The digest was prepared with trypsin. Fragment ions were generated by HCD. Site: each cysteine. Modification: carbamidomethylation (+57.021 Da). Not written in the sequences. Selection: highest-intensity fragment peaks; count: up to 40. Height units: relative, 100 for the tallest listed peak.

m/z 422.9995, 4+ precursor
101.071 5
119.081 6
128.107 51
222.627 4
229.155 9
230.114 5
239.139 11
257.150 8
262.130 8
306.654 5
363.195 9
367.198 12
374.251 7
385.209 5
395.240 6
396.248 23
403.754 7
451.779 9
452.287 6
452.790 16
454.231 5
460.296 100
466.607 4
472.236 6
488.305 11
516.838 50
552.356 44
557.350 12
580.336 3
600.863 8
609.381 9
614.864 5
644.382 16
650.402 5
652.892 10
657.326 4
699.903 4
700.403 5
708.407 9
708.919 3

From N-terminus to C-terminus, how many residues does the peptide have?
14 residues.

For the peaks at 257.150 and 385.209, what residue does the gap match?
The gap is 128.059, which matches glutamine (Q), residue mass 128.059.

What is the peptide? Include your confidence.
1. [Acetyl]-ITQSNAILRYIARK, 0.99

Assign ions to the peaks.
y3+ at 374.251, y5+ at 650.402, y6++ at 403.754, y7++ at 460.296, y8++ at 516.838, y9++ at 552.356, y10++ at 609.381, y11++ at 652.892, b2+ at 257.150, b3+ at 385.209, b4+ at 472.236, b6+ at 657.326, y6-NH3++ at 395.240, y7-NH3++ at 451.779, y10-NH3++ at 600.863, y11-NH3++ at 644.382, y12-NH3++ at 708.407, b2-H2O+ at 239.139, b3-H2O+ at 367.198, b4-H2O+ at 454.231, a1+ at 128.107, a2+ at 229.155, TQ internal at 230.114, imm Q at 101.071